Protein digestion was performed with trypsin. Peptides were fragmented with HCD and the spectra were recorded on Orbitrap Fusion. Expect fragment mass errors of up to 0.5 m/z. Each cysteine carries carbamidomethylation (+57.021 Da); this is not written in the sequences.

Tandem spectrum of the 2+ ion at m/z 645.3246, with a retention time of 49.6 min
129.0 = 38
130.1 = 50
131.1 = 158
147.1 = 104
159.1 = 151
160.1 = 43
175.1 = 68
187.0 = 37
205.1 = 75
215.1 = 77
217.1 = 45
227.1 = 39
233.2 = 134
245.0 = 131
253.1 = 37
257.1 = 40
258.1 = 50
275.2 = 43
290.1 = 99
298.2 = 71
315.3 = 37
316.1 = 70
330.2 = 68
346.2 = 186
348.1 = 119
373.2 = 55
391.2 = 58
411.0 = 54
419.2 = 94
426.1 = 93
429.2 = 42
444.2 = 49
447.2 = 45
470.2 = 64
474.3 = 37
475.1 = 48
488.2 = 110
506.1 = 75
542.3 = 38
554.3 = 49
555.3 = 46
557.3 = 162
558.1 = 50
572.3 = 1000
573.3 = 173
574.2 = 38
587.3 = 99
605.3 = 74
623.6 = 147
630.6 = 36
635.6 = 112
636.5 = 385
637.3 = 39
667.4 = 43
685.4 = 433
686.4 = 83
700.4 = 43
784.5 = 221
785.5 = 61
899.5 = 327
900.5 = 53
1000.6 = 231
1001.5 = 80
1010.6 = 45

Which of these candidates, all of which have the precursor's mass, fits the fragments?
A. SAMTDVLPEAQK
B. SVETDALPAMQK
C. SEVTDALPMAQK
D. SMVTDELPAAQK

SAMTDVLPEAQK, labeled A.

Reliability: almost certain, 99%
Peak assignments: 147.1 (y(1)), 275.2 (y(2)), 346.2 (y(3)), 475.1 (y(4)), 572.3 (y(5)), 685.4 (y(6)), 784.5 (y(7)), 899.5 (y(8)), 1000.6 (y(9)), 159.1 (b(2)), 290.1 (b(3)), 391.2 (b(4)), 506.1 (b(5)), 605.3 (b(6)), 130.1 (y(1)-NH3), 257.1 (y(2)-H2O), 258.1 (y(2)-NH3), 554.3 (y(5)-H2O), 667.4 (y(6)-H2O), 557.3 (y(10)-H2O^2+), 373.2 (b(4)-H2O), 488.2 (b(5)-H2O), 587.3 (b(6)-H2O), 700.4 (b(7)-H2O), 131.1 (a(2)), 636.5 (prec-H2O^2+), 573.3 (y(5) isotope), 686.4 (y(6) isotope), 785.5 (y(7) isotope), 900.5 (y(8) isotope), 1001.5 (y(9) isotope)